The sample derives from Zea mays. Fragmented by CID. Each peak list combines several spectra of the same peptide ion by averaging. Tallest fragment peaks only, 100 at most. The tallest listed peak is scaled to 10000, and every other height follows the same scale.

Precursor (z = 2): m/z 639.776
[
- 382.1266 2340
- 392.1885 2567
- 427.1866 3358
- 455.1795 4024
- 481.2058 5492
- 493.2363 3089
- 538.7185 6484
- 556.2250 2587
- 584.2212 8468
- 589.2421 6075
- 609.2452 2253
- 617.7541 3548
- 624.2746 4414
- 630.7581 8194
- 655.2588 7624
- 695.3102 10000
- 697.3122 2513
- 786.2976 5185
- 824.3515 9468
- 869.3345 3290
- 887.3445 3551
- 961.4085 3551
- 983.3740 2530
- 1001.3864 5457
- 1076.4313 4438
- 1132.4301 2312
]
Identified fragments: 382.1266 -> DHE internal | 392.1885 -> y3 | 427.1866 -> a4 | 455.1795 -> b4 | 481.2058 -> y8^2 | 493.2363 -> y4 | 538.7185 -> y9^2 | 556.2250 -> a5 | 584.2212 -> b5 | 589.2421 -> y10^2 | 624.2746 -> y5 | 630.7581 -> prec-H2O^2 | 655.2588 -> b6 | 695.3102 -> y6 | 786.2976 -> b7 | 824.3515 -> y7 | 869.3345 -> b8-H2O | 887.3445 -> b8 | 961.4085 -> y8 | 983.3740 -> b9-H2O | 1001.3864 -> b9 | 1076.4313 -> y9 | 1132.4301 -> b10
Peptide: TTDHEAMTNMK
Reliability: near certain
Chemical formula: C50H83N15O20S2; Calculated mass: 1277.5380 Da; Matched intensity: 93%; Backbone bonds with an ion: 10 of 10